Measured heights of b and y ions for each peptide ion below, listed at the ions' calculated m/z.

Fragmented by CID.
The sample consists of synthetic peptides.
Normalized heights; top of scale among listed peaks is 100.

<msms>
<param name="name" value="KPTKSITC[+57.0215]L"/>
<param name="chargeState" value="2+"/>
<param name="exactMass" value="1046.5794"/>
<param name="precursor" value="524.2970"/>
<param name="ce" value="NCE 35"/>
<mz>919.4918 916.4921 822.4390 756.4614 721.3913 655.4138 593.2963 542.3297 506.2643 460.2495 458.7497 455.2976 393.1802 378.7343 361.1993 328.2105 327.2027 292.1326 271.6685 228.1525 226.1550</mz>
<RelativeIntensity>100 3 25 32 12 24 4 2 29 51 64 8 20 2 1 1 5 33 1 1 20</RelativeIntensity>
<label>"y8" "b8" "y7" "b7" "y6" "b6" "y5" "b5" "y4" "y8^2" "b8^2" "b4" "y3" "b7^2" "y6^2" "b6^2" "b3" "y2" "b5^2" "b4^2" "b2"</label>
</msms>

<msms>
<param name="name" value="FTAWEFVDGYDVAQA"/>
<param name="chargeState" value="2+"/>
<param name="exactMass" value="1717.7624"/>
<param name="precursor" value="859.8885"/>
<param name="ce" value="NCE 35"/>
<mz>1501.6635 1470.6536 1430.6263 1399.6165 1331.5579 1216.5310 1213.5371 1084.4945 1053.4677 996.4462 937.4261 881.4192 838.3577 782.3508 723.3308 666.3093 635.2824 506.2398 503.2460 388.2191 320.1605 289.1506 249.1234</mz>
<RelativeIntensity>26 1 35 4 21 64 13 39 6 34 21 63 100 29 21 8 31 12 24 3 1 6 1</RelativeIntensity>
<label>"b13" "y13" "b12" "y12" "b11" "b10" "y11" "y10" "b9" "b8" "y9" "b7" "y8" "b6" "y7" "y6" "b5" "b4" "y5" "y4" "b3" "y3" "b2"</label>
</msms>

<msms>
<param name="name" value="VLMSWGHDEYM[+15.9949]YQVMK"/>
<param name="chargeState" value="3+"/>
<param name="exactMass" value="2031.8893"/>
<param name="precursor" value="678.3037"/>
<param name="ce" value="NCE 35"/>
<mz>1656.6821 1365.5602 1359.5708 1222.5118 1218.5248 1107.4850 1055.4615 978.4423 967.4177 943.8992 926.4189 910.8757 878.3789 845.3554 828.8447 815.3790 811.3920 801.8394 764.8154 708.7997 683.2838 668.3436 617.3116 609.7661 554.2461 528.2344 505.2803 489.7248 463.7131 431.2323 408.1931 406.1996 377.2217 344.2002 278.1533 253.1438 213.1598</mz>
<RelativeIntensity>1 1 1 1 1 1 1 1 7 2 2 100 6 24 2 3 1 6 1 6 1 10 3 2 1 2 1 3 1 1 1 1 1 1 1 1 2</RelativeIntensity>
<label>"b13" "b11" "y10" "y9" "b10" "y8" "b9" "y7" "y15^2" "b15^2" "b8" "y14^2" "b14^2" "y13^2" "b13^2" "y6" "b7" "y12^2" "b12^2" "y11^2" "b11^2" "y5" "b5" "b10^2" "y8^2" "b9^2" "y4" "y7^2" "b8^2" "b4" "y6^2" "b7^2" "y3" "b3" "y2" "y4^2" "b2"</label>
</msms>

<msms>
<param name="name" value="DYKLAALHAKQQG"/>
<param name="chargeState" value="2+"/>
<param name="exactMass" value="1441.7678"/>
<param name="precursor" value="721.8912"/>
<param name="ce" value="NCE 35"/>
<mz>1239.6844 1164.6848 1111.6259 1036.5898 983.5309 923.5057 912.4938 852.4686 781.4315 775.4349 684.3751 668.3475 664.3777 662.3508 620.3458 591.3137 582.8460 556.3166 531.2885 520.2766 492.2691 462.2565 460.2514 407.1925 391.2194 388.2211 332.1565 279.0975 204.0979</mz>
<RelativeIntensity>12 1 25 26 21 34 24 26 19 23 100 81 73 18 24 22 26 10 23 21 5 6 15 5 2 2 6 1 1</RelativeIntensity>
<label>"b11" "y11" "b10" "y10" "b9" "y9" "b8" "y8" "y7" "b7" "b12^2" "y6" "y12^2" "b6" "b11^2" "b5" "y11^2" "b10^2" "y5" "b4" "b9^2" "y9^2" "y4" "b3" "y7^2" "b7^2" "y3" "b2" "y2"</label>
</msms>

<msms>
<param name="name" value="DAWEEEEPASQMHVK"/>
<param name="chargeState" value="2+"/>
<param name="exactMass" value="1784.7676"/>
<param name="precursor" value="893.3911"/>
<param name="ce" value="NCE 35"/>
<mz>1670.7479 1639.6693 1599.7108 1540.6010 1413.6315 1403.5420 1284.5889 1272.5015 1155.5463 1144.4429 1057.4109 1026.5037 986.3738 897.4611 835.8776 820.3383 800.4083 800.3590 770.8041 760.2784 729.3712 707.3194 642.7981 642.3392 631.2358 578.2768 514.2806 502.1932 449.2342 383.2401 373.1506</mz>
<RelativeIntensity>1 21 1 16 25 8 63 5 78 7 17 100 4 31 47 12 89 89 11 45 51 26 23 23 28 2 22 24 3 18 19</RelativeIntensity>
<label>"y14" "b14" "y13" "b13" "y12" "b12" "y11" "b11" "y10" "b10" "b9" "y9" "b8" "y8" "y14^2" "b14^2" "y7" "y13^2" "b13^2" "b6" "y6" "y12^2" "y11^2" "y5" "b5" "y10^2" "y4" "b4" "y8^2" "y3" "b3"</label>
</msms>

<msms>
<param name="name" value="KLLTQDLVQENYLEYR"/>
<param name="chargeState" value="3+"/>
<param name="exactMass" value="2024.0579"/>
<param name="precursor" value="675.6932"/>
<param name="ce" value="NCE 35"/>
<mz>1445.7634 1441.6958 1326.6688 1213.5848 1168.6572 1114.5164 1039.6146 986.4578 948.9887 925.9803 911.5560 892.4467 857.4152 844.4487 835.9047 812.4876 785.3808 779.9274 743.3723 723.3854 721.3515 699.4036 641.8537 607.2960 584.8323 580.3090 557.7618 520.3110 493.7325 467.2249 456.3181 456.2816 429.2112 406.7475 372.1898 355.2704 350.2054 338.1823 292.6920 242.1863</mz>
<RelativeIntensity>1 1 1 2 2 27 11 35 2 6 64 3 34 34 29 39 5 34 31 100 8 9 37 11 28 90 61 22 7 53 23 23 3 6 4 7 1 39 1 1</RelativeIntensity>
<label>"b12" "y11" "y10" "y9" "b10" "y8" "b9" "y7" "y15^2" "b15^2" "b8" "y14^2" "y6" "b14^2" "y13^2" "b7" "y12^2" "b13^2" "y5" "b12^2" "y11^2" "b6" "b11^2" "y9^2" "b10^2" "y4" "y8^2" "b9^2" "y7^2" "y3" "b4" "b8^2" "y6^2" "b7^2" "y5^2" "b3" "b6^2" "y2" "b5^2" "b2"</label>
</msms>

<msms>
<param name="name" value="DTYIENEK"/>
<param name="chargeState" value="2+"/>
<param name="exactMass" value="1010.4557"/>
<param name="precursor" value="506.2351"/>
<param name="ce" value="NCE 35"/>
<mz>865.3574 795.3883 736.3148 632.3250 622.2719 519.2409 493.2293 448.7216 398.1978 390.1983 380.1452 276.1554 217.0819 147.1128</mz>
<RelativeIntensity>2 100 1 81 7 55 27 3 36 16 20 2 30 1</RelativeIntensity>
<label>"b7" "y6" "b6" "y5" "b5" "y4" "b4" "y7^2" "y6^2" "y3" "b3" "y2" "b2" "y1"</label>
</msms>

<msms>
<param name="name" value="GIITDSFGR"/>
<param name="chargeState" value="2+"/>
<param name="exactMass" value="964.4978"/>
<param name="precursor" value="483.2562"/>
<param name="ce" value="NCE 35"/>
<mz>795.3995 791.3934 734.3719 682.3155 587.3035 581.2678 500.2715 466.2408 454.7455 398.2034 385.2445 379.2088 341.6614 284.1969 232.1404 175.1190 171.1128</mz>
<RelativeIntensity>60 2 5 100 6 37 9 19 9 72 25 7 1 32 7 2 15</RelativeIntensity>
<label>"y7" "b8" "b7" "y6" "b6" "y5" "b5" "y4" "y8^2" "y7^2" "b4" "y3" "y6^2" "b3" "y2" "y1" "b2"</label>
</msms>

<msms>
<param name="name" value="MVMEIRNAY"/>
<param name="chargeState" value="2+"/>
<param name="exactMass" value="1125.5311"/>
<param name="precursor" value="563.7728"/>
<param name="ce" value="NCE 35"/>
<mz>995.4979 945.4645 896.4294 874.4274 765.3890 760.3844 636.3464 604.2833 523.2623 498.2526 491.1992 473.2359 448.7184 437.7173 383.1981 380.6959 367.1612 362.1566 262.1348 253.1183 231.1162 182.0812</mz>
<RelativeIntensity>5 47 100 6 28 10 29 10 29 3 17 57 27 7 1 1 4 8 1 4 30 15</RelativeIntensity>
<label>"y8" "b8" "y7" "b7" "y6" "b6" "y5" "b5" "y4" "y8^2" "b4" "b8^2" "y7^2" "b7^2" "y6^2" "b6^2" "y3" "b3" "y4^2" "y2" "b2" "y1"</label>
</msms>

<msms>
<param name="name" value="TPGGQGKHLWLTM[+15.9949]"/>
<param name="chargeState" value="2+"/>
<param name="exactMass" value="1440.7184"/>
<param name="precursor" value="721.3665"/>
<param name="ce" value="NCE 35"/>
<mz>1276.6797 1243.6252 1186.6038 1175.6320 1129.5823 1062.5480 1001.5237 944.5023 876.4686 816.4073 763.3846 679.3484 670.8427 638.8435 626.3256 622.3162 593.8055 588.3196 566.2643 565.2948 531.7776 501.2655 498.2307 441.2092 438.7379 382.1959 380.1850 313.1506 267.1009 256.1292</mz>
<RelativeIntensity>4 5 3 38 2 34 11 2 32 12 2 11 21 100 14 71 10 47 23 2 11 1 2 3 1 1 16 1 24 1</RelativeIntensity>
<label>"b12" "y11" "y10" "b11" "y9" "b10" "y8" "y7" "b9" "y6" "b8" "y5" "y12^2" "b12^2" "b7" "y11^2" "y10^2" "b11^2" "y4" "y9^2" "b10^2" "y8^2" "b6" "b5" "b9^2" "b8^2" "y3" "b4" "y2" "b3"</label>
</msms>